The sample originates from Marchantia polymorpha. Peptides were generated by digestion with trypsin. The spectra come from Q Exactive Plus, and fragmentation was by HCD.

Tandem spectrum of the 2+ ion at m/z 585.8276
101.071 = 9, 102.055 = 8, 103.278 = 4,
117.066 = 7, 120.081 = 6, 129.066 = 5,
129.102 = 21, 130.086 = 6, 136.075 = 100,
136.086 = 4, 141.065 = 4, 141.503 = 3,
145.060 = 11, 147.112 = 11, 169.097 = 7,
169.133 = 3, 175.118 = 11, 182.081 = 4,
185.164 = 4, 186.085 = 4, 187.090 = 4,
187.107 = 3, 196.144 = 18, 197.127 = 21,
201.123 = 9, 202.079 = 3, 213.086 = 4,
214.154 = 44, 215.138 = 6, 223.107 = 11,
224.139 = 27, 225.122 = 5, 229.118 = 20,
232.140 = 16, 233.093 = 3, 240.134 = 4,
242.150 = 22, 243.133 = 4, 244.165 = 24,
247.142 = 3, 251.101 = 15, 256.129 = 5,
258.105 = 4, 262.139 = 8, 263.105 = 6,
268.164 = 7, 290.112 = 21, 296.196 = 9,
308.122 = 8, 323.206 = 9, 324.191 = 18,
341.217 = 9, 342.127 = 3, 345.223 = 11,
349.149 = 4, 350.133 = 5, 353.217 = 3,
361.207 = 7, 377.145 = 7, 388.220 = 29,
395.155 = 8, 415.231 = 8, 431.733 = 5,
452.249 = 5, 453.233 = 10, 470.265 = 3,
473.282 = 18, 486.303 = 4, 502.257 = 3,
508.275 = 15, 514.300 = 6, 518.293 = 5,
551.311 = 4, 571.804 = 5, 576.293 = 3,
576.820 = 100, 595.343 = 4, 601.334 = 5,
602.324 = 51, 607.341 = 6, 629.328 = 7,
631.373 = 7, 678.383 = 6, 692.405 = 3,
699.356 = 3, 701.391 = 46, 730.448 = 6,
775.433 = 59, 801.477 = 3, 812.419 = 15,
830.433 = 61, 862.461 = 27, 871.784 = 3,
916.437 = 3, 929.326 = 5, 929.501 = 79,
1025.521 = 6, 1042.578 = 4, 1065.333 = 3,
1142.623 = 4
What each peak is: 175.118 = y1, 232.140 = y2, 345.223 = y3, 473.282 = y4, 602.324 = y5, 701.391 = y6, 830.433 = y7, 929.501 = y8, 1042.578 = y9, 242.150 = b2, 341.217 = b3, 812.419 = y7-H2O, 224.139 = b2-H2O, 225.122 = b2-NH3, 323.206 = b3-H2O, 324.191 = b3-NH3, 452.249 = b4-H2O, 453.233 = b4-NH3, 551.311 = b5-H2O, 101.071 = a1, 214.154 = a2, 576.820 = precursor-H2O++, 201.123 = int. VE-CO, 229.118 = int. VE, 258.105 = int. EQ, 102.055 = Imm-E
Candidates:
1. QLVEVEQLGR (99%)
Modifications: none | Precursor mass error: +0.2 ppm | Share of listed intensity explained: 48% | Cleavages seen: 9 of 9 | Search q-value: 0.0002 | Organism: Marchantia polymorpha | Order taken from the database: none